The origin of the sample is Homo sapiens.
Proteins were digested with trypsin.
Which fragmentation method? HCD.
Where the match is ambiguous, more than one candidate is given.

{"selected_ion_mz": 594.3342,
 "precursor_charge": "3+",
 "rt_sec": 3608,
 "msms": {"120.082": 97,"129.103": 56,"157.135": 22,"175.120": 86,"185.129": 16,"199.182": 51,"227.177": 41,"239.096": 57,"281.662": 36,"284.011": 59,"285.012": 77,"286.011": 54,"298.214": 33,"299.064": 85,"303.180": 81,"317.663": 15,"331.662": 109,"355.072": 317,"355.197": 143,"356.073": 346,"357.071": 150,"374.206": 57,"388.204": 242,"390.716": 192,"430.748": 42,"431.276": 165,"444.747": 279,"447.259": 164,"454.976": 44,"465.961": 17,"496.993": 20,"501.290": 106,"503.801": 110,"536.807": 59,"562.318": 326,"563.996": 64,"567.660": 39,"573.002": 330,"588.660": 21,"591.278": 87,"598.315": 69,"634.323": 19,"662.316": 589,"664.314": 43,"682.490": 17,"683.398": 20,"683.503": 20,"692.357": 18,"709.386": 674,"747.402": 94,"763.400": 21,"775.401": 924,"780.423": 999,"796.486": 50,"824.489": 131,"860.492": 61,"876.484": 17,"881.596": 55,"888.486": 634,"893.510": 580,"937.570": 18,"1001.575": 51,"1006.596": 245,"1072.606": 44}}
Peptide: M[Oxidation]RGMVAILIAFMKQR
Reliability: 60%
Runners-up: MRGM[Oxidation]VAILIAFMKQR, 40%
The fragments leave the site open.
From protein: Serine/threonine-protein kinase Sgk1 (SGK1, O00141); Protein positions: 17-31; Precursor neutral mass: 1779.981 Da
Assignments, assuming the first: {"780.423": "y6", "775.401": "b7", "709.386": "y5", "888.486": "b8", "662.316": "b6", "893.510": "y7", "573.002": "precursor-64^3+", "562.318": "y4", "444.747": "b8^2+", "1006.596": "y8", "388.204": "b7^2+", "390.716": "y6^2+", "431.276": "y3", "447.259": "y7^2+", "355.197": "y5^2+", "824.489": "b8-64", "503.801": "y8^2+", "331.662": "b6^2+", "501.290": "b9^2+", "120.082": "imm(F)", "747.402": "a7", "591.278": "b5", "175.120": "y1", "303.180": "y2", "598.315": "b6-64", "860.492": "a8", "536.807": "b10^2+", "1001.575": "b9", "199.182": "int. IL-28", "1072.606": "b10", "227.177": "int. IL", "281.662": "y4^2+", "298.214": "int. AIL", "157.135": "int. AI-28", "588.660": "precursor-17^3+", "763.400": "y6-17", "634.323": "a6", "692.357": "y5-17", "937.570": "b9-64", "876.484": "y7-17", "185.129": "int. AI"}